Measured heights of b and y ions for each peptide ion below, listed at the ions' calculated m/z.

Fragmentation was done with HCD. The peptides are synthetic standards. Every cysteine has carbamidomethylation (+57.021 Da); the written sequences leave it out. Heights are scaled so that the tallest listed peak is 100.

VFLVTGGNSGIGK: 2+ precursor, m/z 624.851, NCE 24
147.113	1	y1
204.134	9	y2
247.144	65	b2
317.218	1	y3
360.228	64	b3
374.240	2	y4
395.706	3	y9^2
445.241	2	y10^2
459.297	16	b4
461.272	6	y5
501.783	10	y11^2
560.344	6	b5
575.315	7	y6
617.366	1	b6
632.336	9	y7
689.358	42	y8
790.405	100	y9
889.474	47	y10
1002.558	37	y11
1045.568	2	b11
1149.626	2	y12

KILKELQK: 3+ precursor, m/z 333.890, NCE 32
147.113	48	y1
242.186	67	b2
275.171	33	y2
388.255	57	y3
436.284	24	y7^2
517.298	86	y4
645.393	100	y5
758.477	48	y6
853.551	19	b7

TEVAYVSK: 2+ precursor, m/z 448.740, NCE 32
147.113	12	y1
231.098	100	b2
234.145	59	y2
284.160	2	y5^2
330.166	7	b3
333.213	36	y3
401.203	2	b4
496.277	30	y4
567.314	55	y5
666.382	94	y6
795.425	13	y7

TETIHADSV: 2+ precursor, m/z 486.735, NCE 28
118.086	21	y1
205.118	24	y2
231.098	68	b2
320.145	1	y3
327.166	1	b6^2
332.145	6	b3
384.680	3	b7^2
428.196	5	b8^2
528.241	45	y5
582.288	7	b5
641.325	12	y6
653.325	6	b6
742.373	100	y7
768.352	18	b7
855.384	21	b8
871.416	15	y8

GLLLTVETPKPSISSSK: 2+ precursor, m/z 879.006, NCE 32
147.113	10	y1
171.113	26	b2
234.145	15	y2
284.197	100	b3
321.177	11	y3
397.281	12	b4
408.209	21	y4
498.329	14	b5
516.290	4	y10^2
521.293	4	y5
580.812	4	y11^2
597.397	5	b6
608.325	4	y6
630.346	7	y12^2
680.870	19	y13^2
705.378	83	y7
726.440	3	b7
737.412	16	y14^2
793.954	8	y15^2
827.487	2	b8
833.473	8	y8
930.525	80	y9
1031.573	39	y10
1160.616	46	y11
1259.684	37	y12
1349.804	2	b13
1360.732	54	y13
1436.836	2	b14
1473.816	13	y14

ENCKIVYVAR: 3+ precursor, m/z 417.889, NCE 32
175.119	30	y1
244.093	1	b2
246.156	30	y2
254.648	3	y4^2
345.224	50	y3
404.123	3	b3
504.787	2	y8^2
508.288	100	y4
532.218	3	b4
607.356	28	y5
645.302	6	b5
720.440	10	y6
848.535	2	y7

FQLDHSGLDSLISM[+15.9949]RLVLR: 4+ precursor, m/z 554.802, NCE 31
175.119	19	y1
276.134	68	b2
288.203	3	y2
321.156	8	b5^2
364.672	1	b6^2
393.182	3	b7^2
445.766	23	y7^2
502.308	57	y8^2
507.238	3	b9^2
558.850	21	y9^2
571.654	57	y15^3
602.366	53	y10^2
609.996	27	y16^3
641.304	3	b5
647.691	100	y17^3
659.879	61	y11^2
690.377	19	y18^3
716.421	12	y12^2
744.932	45	y13^2
785.358	8	b7
788.448	61	y14^2
856.977	9	y15^2
898.442	3	b8
914.491	3	y16^2
1013.469	3	b9
1100.501	5	b10

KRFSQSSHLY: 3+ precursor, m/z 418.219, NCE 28
182.081	31	y1
260.156	5	b4^2
295.165	18	y2
303.648	2	y5^2
411.217	2	b7^2
432.224	5	y3
479.746	100	b8^2
519.256	7	y4
536.288	24	b9^2
562.778	9	y9^2
606.288	21	y5
647.362	2	b5
821.426	7	b7
958.485	2	b8